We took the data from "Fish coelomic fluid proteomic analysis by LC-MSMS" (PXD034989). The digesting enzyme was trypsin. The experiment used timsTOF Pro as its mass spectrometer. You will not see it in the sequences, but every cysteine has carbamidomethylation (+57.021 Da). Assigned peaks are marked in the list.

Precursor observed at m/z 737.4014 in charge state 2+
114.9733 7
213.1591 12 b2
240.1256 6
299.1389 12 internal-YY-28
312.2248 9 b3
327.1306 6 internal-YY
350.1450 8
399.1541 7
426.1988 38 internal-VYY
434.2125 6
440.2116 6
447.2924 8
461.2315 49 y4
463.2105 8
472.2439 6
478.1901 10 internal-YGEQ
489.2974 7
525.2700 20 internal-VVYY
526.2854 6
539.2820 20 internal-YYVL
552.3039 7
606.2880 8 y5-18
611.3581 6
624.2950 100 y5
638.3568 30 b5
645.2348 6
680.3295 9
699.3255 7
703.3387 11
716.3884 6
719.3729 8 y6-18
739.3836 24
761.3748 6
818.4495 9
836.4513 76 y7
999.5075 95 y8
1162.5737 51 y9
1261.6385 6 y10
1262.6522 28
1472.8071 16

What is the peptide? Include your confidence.
LVVYYVLYGEQK
Chance of being right: 99%
Other possibilities: none in contention

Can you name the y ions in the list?
y4, y5, y7, y8, y9 and y10.

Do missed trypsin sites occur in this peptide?
Zero missed sites.

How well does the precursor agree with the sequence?
That is an error of -2.2 ppm, since the calculated m/z is 737.4030.